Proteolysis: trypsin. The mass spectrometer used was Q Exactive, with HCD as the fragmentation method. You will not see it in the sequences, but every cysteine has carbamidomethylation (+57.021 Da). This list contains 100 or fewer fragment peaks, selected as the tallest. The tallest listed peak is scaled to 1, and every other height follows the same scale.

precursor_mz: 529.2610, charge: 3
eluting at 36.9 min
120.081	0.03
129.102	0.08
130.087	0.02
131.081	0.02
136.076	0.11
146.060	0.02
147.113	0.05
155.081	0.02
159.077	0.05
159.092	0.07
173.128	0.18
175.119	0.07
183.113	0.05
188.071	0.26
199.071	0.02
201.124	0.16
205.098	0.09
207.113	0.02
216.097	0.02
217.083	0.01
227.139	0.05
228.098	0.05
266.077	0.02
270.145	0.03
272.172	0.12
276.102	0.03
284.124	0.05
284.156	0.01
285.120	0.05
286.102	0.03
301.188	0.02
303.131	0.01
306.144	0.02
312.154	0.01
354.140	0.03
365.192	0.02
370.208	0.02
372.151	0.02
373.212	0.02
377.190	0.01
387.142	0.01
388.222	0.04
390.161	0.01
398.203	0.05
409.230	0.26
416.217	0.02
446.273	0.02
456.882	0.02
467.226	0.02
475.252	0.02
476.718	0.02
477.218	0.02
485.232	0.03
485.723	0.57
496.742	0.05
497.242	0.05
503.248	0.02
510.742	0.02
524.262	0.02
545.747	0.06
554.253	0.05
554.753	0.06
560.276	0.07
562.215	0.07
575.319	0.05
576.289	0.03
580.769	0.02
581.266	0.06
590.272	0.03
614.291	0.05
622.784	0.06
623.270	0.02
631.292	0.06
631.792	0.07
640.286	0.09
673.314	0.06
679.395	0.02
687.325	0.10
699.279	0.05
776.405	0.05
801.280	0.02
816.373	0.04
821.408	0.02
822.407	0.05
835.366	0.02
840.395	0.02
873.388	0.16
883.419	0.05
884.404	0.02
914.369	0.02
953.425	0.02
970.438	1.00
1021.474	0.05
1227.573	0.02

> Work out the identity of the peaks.
131.081	int SA-CO
136.076	Imm-Y
155.081	int PG
159.077	int SA
173.128	a2
175.119	y1
183.113	b2-H2O
201.124	b2
216.097	int ASG
270.145	b3-H2O
272.172	y2
284.124	int PGE
303.131	int SASG
409.230	y3
475.252	a6
476.718	y8-H2O^2
477.218	y8-H2O^2 M+1
485.232	b6-H2O
485.723	y8^2
503.248	b6
524.262	y4
562.215	int PGEYD
614.291	y11^2
687.325	y5
699.279	int PGEYDH
816.373	y6
873.388	y7
970.438	y8
1227.573	y11

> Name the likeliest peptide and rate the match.
ISSASGLPGEYDHPR
Confidence: firm

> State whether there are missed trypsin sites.
It has none.

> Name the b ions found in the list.
b2 and b6.